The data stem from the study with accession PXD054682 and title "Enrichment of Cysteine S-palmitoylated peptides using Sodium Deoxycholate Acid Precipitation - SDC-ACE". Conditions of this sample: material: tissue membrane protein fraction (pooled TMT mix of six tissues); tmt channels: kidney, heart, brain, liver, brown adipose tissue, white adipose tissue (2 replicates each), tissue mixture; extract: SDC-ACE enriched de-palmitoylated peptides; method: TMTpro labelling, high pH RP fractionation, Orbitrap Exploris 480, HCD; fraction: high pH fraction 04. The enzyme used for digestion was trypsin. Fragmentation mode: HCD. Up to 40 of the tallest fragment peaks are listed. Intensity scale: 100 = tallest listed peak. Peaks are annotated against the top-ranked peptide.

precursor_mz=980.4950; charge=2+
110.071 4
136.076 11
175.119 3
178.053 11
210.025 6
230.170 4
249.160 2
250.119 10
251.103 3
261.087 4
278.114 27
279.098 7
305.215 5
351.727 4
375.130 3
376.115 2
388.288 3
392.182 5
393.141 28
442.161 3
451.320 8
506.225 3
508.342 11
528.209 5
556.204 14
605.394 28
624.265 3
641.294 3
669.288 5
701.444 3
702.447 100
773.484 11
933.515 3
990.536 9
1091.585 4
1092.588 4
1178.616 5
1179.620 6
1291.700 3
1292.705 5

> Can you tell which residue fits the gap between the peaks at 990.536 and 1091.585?
They sit 101.049 apart, and that matches threonine (T) (residue mass 101.048).

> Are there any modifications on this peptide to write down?
Yes, it is modified: carbamidomethylation on C10 and a TMTpro tag on K15.

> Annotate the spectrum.
702.447 = y4, 605.394 = y3, 393.141 = b3, 278.114 = b2, 556.204 = b4, 773.484 = y5, 136.076 = Y immonium, 508.342 = y2, 250.119 = a2, 990.536 = y7, 451.320 = y1, 279.098 = internal YD, 1179.620 = y9 isotope, 1178.616 = y9, 528.209 = a4, 392.182 = internal DYI, 305.215 = tag ion, 669.288 = b5, 1092.588 = y8 isotope, 261.087 = b2-NH3, 1091.585 = y8, 375.130 = b3-H2O, 641.294 = a5, 933.515 = y6, 442.161 = internal YDY, 251.103 = internal YD-CO, 1291.700 = y10, 376.115 = b3-NH3

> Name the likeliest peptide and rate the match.
NYDYILSTGC(+57.02)APPGK(+304.21)
Assignment confidence: 99%

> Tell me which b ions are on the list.
b2, b3, b4 and b5.

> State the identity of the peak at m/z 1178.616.
The peak at m/z 1178.616 comes from y9, that is, the last 9 residues (STGCAPPGK), charge 1+.

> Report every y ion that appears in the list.
y1, y2, y3, y4, y5, y6, y7, y8, y9 and y10.